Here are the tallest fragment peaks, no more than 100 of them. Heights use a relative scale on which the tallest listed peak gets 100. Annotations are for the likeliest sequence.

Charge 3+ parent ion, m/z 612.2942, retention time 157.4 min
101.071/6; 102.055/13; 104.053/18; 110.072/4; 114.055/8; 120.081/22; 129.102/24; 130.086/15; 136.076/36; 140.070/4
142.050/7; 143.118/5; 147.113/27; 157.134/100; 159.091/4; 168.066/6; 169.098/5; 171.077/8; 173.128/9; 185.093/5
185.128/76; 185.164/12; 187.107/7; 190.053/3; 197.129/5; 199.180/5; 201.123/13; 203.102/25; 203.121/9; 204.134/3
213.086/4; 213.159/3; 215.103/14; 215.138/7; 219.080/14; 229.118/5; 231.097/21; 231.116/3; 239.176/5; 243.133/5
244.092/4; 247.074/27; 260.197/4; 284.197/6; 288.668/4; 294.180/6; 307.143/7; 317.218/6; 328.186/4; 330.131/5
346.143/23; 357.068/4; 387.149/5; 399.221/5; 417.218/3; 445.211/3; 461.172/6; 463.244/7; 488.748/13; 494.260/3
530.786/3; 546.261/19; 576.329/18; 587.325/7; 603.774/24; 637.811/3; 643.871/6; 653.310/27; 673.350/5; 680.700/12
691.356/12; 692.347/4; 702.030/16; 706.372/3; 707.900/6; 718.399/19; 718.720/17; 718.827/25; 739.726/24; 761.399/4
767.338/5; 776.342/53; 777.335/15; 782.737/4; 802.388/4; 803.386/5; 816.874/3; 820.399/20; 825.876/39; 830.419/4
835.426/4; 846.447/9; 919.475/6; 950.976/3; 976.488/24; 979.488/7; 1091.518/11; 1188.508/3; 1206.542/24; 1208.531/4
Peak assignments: 147.11 y1; 307.14 y2; 463.24 y3; 576.33 y4; 288.67 y4(2+); 691.36 y5; 820.40 y6; 919.48 y7; 976.49 y8; 488.75 y8(2+); 1091.52 y9; 546.26 y9(2+); 1206.54 y10; 603.77 y10(2+); 653.31 y11(2+); 718.83 y12(2+); 776.34 y13(2+); 825.88 y14(2+); 185.13 b2; 284.20 b3; 399.22 b4; 129.10 y1-H2O; 130.09 y1-NH3; 673.35 y5-H2O; 802.39 y6-H2O; 767.34 y13-H2O(2+); 816.87 y14-H2O(2+); 157.13 a2; 185.16 internal LV-CO; 187.11 internal VD-CO; 201.12 internal VE-CO; 203.12 internal MV-CO; 213.16 internal LV; 215.10 internal VD; 219.08 internal DM-CO; 229.12 internal VE; 231.12 internal MV; 247.07 internal DM; 328.19 internal LVD; 330.13 internal VN(+0.98)D; 346.14 internal VDM; 387.15 internal VN(+0.98)DG; 445.21 internal VDMV; 461.17 internal DMVN(+0.98); 102.06 imm E; 104.05 imm M
Interpretation: ALVDMVN(+0.98)DGVEDLRC(+57.02)K (firm)
Mods: deamidation on N7 and carbamidomethylation on C15 | Chemical formula: C75H127N21O28S2 | Monoisotopic mass: 1833.8601 Da | Precursor error: +0.4 ppm | Share of listed intensity explained: 65% | Bond coverage: 14 of 15 | Protein: Glutathione S-transferase P (GSTP1, P09211) | Residues: 88-103 | Protein's organism: Homo sapiens | Order taken from the database: A1-L2

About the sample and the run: The analysed material came from Homo sapiens. Fragmentation: HCD.